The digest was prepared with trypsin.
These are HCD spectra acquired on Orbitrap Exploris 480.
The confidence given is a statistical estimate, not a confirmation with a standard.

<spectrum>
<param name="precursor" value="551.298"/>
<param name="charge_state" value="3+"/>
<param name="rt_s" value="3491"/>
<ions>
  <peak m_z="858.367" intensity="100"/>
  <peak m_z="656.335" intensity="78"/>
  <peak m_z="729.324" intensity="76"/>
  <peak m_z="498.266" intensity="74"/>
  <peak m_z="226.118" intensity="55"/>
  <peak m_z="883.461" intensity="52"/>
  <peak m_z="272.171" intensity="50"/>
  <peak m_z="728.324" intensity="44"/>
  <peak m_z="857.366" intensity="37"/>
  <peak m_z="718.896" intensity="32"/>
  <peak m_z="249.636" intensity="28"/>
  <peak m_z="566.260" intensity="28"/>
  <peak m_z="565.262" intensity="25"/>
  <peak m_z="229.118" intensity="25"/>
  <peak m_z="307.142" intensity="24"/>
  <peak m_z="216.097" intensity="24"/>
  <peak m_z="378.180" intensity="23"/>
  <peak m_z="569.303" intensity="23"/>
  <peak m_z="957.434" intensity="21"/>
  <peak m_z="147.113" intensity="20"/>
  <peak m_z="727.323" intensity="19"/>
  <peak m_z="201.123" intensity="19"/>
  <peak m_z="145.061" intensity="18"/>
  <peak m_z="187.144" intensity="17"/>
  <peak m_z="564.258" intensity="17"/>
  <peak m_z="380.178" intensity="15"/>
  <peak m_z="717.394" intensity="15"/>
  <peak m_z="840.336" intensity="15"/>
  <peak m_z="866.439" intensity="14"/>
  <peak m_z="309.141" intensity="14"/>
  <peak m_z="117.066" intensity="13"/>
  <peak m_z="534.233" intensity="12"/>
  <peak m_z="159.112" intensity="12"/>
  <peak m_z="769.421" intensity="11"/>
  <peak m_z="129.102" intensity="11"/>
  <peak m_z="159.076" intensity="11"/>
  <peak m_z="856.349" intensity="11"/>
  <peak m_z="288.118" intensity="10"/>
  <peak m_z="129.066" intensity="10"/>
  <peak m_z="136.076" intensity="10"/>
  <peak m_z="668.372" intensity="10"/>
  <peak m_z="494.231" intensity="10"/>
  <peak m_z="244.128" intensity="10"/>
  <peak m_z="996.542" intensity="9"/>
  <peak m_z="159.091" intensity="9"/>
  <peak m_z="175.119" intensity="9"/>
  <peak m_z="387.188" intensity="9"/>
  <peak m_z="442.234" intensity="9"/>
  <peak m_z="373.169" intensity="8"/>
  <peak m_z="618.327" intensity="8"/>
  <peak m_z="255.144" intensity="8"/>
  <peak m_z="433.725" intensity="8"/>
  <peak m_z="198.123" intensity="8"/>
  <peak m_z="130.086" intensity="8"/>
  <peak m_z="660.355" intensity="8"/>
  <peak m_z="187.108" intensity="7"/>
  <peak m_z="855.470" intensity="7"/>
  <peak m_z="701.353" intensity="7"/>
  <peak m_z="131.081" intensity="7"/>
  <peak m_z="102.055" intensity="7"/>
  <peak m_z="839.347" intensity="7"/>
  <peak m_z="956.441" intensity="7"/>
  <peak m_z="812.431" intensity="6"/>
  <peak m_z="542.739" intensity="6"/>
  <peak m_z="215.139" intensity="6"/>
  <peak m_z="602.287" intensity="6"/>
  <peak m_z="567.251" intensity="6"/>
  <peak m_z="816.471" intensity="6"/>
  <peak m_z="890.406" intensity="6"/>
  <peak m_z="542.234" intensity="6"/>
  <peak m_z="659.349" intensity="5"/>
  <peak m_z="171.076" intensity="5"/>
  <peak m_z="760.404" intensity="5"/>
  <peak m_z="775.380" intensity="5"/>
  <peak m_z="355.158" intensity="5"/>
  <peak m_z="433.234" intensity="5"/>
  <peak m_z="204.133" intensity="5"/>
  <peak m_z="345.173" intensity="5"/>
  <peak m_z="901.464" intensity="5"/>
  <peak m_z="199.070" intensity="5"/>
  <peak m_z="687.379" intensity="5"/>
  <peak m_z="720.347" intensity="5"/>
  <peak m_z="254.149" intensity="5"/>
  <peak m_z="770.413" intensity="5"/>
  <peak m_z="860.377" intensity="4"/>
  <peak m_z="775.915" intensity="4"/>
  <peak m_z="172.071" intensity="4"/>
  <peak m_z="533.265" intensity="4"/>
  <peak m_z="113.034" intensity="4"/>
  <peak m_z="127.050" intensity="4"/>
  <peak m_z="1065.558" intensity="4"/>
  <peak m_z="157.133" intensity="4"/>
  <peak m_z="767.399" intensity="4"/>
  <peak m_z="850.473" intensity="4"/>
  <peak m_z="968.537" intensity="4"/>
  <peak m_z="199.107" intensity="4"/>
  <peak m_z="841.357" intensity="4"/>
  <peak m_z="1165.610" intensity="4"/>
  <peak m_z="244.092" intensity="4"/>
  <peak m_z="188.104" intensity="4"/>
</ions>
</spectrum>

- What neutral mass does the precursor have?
  1650.872 Da. Working: subtract the proton mass 1.00728 from the m/z, then multiply by 3.

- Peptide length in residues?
  It has 15 residues.

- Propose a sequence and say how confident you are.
  * TNTERPLAISAPEPR	99%

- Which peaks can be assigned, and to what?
  656.335 -> y6 | 498.266 -> y4 | 883.461 -> b8 | 272.171 -> y2 | 718.896 -> y13^2 | 249.636 -> y4^2 | 216.097 -> b2 | 569.303 -> y5 | 866.439 -> b8-NH3 | 769.421 -> y7 | 668.372 -> y12^2 | 996.542 -> b9 | 175.119 -> y1 | 442.234 -> b8^2 | 255.144 -> y2-NH3 | 433.725 -> b8-NH3^2 | 855.470 -> a8 | 102.055 -> imm(E) | 812.431 -> b7 | 602.287 -> b5 | 433.234 -> b8-H2O^2 | 199.070 -> b2-NH3 | 775.915 -> y14^2 | 1065.558 -> b10-H2O | 767.399 -> y14-NH3^2 | 188.104 -> a2
Probably co-isolated: GSVEYWAC[+57.0215]K [z=2] - 145.061 -> b2 | 147.113 -> y1 | 244.128 -> b3 | 307.142 -> y2 | 373.169 -> b4 | 378.180 -> y3 | 564.258 -> y4 | 727.323 -> y5